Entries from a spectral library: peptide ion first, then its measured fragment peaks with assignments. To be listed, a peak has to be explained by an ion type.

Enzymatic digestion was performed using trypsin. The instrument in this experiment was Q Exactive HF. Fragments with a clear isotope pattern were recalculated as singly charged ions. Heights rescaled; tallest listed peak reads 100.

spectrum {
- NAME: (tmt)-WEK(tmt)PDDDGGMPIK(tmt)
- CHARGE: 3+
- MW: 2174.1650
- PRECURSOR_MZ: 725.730
| mass/charge | I (%) | annotation |
| ----- | ----- | ----- |
| 230.1700 | 100.0 | whole tag |
| 376.2753 | 36.7 | y1 |
| 416.2488 | 6.6 | b1 |
| 489.3597 | 5.5 | y2 |
| 545.2917 | 14.0 | b2 |
| 586.4118 | 36.2 | y3 |
| 831.4956 | 9.8 | y6 |
| 902.5483 | 6.8 | b3 |
| 1114.6285 | 10.4 | b5 |
| 1229.6541 | 8.8 | b6 |
| 1273.6238 | 4.3 | y10 |
| 1344.6807 | 8.7 | b7 |
| 1458.7253 | 8.6 | b9 |
}
Confidence in the match: 0.99

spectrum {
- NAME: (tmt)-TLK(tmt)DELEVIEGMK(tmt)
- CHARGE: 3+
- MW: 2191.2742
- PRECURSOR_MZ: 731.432
| mass/charge | I (%) | annotation |
| ----- | ----- | ----- |
| 230.1701 | 100.0 | whole tag |
| 303.2225 | 5.7 | a1 |
| 331.2174 | 9.0 | b1 |
| 376.2754 | 55.6 | y1 |
| 444.3015 | 6.1 | b2 |
| 507.3160 | 12.5 | y2 |
| 564.3371 | 49.5 | y3 |
| 675.3691 | 5.0 | y4-H2O |
| 693.3795 | 36.1 | y4 |
| 715.4163 | 7.1 | int. LK(tmt)DE |
| 806.4631 | 23.1 | y5 |
| 905.5291 | 8.0 | y6 |
| 916.5860 | 65.3 | b4 |
| 1017.6318 | 6.1 | a5 |
| 1034.5725 | 4.2 | y7 |
| 1045.6285 | 50.7 | b5 |
| 1130.6266 | 9.1 | y8-NH3 |
| 1130.7159 | 9.2 | a6 |
| 1158.7114 | 21.4 | b6 |
| 1259.7604 | 25.7 | a7 |
| 1287.7549 | 96.2 | b7 |
| 1386.8214 | 29.7 | b8 |
| 1499.9087 | 5.3 | b9 |
}
Confidence in the match: 0.99

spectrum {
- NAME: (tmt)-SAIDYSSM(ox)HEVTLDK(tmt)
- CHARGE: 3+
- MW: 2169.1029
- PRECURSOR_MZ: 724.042
| mass/charge | I (%) | annotation |
| ----- | ----- | ----- |
| 136.0750 | 19.4 | immonium Y |
| 230.1689 | 100.0 | whole tag |
| 289.2053 | 4.7 | a1 |
| 317.2001 | 26.4 | b1 |
| 376.2733 | 87.9 | y1 |
| 491.2999 | 11.2 | y2 |
| 604.3827 | 16.4 | y3 |
| 705.4303 | 26.7 | y4 |
| 804.4982 | 14.7 | y5 |
| 933.5367 | 5.1 | y6 |
| 934.5442 | 5.1 | y6 iso1 |
| 1072.5103 | 11.3 | a8 |
| 1082.4969 | 9.7 | b8-H2O |
| 1100.5027 | 13.3 | b8 |
}
Confidence in the match: 0.98

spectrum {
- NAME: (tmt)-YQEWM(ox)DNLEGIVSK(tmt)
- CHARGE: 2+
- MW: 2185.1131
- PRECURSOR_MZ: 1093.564
| mass/charge | I (%) | annotation |
| ----- | ----- | ----- |
| 136.0758 | 10.1 | immonium Y |
| 230.1702 | 100.0 | whole tag |
| 258.1088 | 3.9 | int. QE |
| 365.2381 | 10.9 | a1 |
| 376.2757 | 26.0 | y1 |
| 393.2331 | 27.4 | b1 |
| 463.3078 | 39.0 | y2 |
| 521.2918 | 24.2 | b2 |
| 562.3751 | 21.6 | y3 |
| 622.3388 | 13.4 | a3 |
| 650.3342 | 33.6 | b3 |
| 732.4805 | 17.1 | y5 |
| 808.4183 | 22.9 | a4 |
| 836.4126 | 10.7 | b4 |
| 974.6046 | 4.4 | y7 |
| 1034.4794 | 8.2 | b6-CH4SO |
}
Confidence in the match: 0.99